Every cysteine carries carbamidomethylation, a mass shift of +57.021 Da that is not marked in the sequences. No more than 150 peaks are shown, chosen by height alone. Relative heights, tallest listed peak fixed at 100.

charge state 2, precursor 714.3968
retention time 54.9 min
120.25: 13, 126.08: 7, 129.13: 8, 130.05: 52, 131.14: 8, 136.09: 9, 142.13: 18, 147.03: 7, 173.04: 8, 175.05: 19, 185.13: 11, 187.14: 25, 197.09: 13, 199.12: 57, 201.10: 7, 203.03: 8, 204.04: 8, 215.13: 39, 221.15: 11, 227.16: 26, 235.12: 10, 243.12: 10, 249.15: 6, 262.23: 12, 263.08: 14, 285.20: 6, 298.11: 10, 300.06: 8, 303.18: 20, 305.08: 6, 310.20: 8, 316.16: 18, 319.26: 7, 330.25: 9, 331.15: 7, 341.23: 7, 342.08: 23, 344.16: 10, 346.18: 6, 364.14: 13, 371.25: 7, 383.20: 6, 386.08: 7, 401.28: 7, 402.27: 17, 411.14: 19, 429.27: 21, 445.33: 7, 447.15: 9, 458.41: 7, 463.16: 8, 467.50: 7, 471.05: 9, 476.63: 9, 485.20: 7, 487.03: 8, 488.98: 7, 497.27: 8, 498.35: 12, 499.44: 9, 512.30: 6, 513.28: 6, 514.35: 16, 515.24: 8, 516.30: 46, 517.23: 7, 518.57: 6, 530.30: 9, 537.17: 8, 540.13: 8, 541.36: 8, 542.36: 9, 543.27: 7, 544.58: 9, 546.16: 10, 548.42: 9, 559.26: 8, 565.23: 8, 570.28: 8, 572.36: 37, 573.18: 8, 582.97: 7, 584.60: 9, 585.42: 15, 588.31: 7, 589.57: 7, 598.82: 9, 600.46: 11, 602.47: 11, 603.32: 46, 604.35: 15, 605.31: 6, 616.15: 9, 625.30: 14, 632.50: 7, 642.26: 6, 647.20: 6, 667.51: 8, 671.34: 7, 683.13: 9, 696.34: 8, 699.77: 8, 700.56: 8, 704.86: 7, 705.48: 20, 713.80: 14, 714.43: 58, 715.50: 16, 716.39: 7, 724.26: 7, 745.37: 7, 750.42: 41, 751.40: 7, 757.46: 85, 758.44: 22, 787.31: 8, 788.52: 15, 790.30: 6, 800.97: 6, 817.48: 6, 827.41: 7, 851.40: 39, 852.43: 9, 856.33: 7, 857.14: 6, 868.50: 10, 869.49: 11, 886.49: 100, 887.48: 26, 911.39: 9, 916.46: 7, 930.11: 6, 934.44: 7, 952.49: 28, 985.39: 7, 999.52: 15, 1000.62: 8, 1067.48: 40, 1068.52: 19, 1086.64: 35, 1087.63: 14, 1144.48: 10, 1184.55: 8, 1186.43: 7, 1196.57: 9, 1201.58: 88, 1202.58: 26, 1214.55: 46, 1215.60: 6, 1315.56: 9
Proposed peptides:
1. LLDSLEGQGLVQR (99%)
Chemical formula: C61H106N18O21; Monoisotopic mass: 1426.7780 Da; Bond coverage: 9 of 12; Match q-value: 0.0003; Neutral mass: 1426.779 Da
Ions assigned: 175.05: y1, 199.12: a2, 227.16: b2, 285.20: y2-H2O, 303.18: y2, 342.08: b3, 401.28: a4, 402.27: y3, 411.14: b4-H2O, 429.27: b4, 498.35: y4-NH3, 514.35: a5, 542.36: b5, 572.36: y5, 573.18: y5 isotope, 671.34: b6, 705.48: prec-H2O^2, 757.46: y7, 758.44: y7 isotope, 868.50: y8-H2O, 869.49: y8-NH3, 886.49: y8, 887.48: y8 isotope, 999.52: y9, 1000.62: y9 isotope, 1086.64: y10, 1087.63: y10 isotope, 1184.55: y11-NH3, 1201.58: y11, 1202.58: y11 isotope

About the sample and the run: Cleaved with trypsin. Precursors were fragmented using HCD; instrument: Orbitrap Fusion. Fragment masses are of low resolution, good to about 0.5 m/z.